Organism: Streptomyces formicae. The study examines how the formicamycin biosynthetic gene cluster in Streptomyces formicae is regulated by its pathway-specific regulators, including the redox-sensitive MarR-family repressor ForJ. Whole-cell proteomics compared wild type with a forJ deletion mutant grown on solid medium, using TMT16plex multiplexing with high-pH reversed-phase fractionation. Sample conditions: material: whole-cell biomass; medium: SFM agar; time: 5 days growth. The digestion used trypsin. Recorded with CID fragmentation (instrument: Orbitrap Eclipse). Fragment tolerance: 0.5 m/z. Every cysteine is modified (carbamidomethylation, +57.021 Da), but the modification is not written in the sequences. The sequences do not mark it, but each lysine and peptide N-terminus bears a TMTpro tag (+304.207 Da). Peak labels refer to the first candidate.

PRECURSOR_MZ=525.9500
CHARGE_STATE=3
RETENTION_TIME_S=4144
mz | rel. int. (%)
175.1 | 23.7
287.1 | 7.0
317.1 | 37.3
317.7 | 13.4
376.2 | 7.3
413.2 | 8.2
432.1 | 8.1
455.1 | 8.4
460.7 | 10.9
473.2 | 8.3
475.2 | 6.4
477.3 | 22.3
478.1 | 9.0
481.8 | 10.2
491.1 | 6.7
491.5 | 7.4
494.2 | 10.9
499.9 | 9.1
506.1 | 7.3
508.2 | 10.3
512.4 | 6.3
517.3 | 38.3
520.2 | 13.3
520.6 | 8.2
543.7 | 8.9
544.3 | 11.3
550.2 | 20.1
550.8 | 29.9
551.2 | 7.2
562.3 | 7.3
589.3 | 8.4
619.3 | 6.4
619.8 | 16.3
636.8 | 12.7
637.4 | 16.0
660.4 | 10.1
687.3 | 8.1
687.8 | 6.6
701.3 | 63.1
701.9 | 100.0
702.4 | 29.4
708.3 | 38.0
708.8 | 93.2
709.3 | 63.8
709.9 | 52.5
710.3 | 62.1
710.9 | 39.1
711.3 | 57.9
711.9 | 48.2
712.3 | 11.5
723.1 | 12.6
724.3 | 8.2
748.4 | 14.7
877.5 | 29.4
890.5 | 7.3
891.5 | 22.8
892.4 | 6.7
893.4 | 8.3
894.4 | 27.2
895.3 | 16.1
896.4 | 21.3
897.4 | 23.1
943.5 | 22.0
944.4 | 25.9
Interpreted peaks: 175.1 y1 +R; 589.3 y4 +VWE; 660.4 y5 +A; 943.5 y7 +PW; 550.8 y8^2 +R; 477.3 b2 +GD; 317.1 b3^2 +R; 494.2 b6^2 +PWA; 544.3 b7^2 +V; 636.8 b8^2 +W; 701.9 b9^2 +E; 287.1 y2-NH3; 473.2 y3-NH3; 520.2 p-H2O^3; 478.1 b2 iso1
Proposed sequence: GDRPWAVWER
Estimated probability: 99%
Modifications: only the fixed ones
Molecular formula: C66[13C]7H107N19[15N]2O18
Calculated monoisotopic mass: 1574.8279 Da
Explained intensity: 24%
Source protein: Glucose-1-phosphate cytidylyltransferase (KY5_0155c, A0A291Q0Y0)
Species: Streptomyces formicae
Measured neutral mass: 1574.828 Da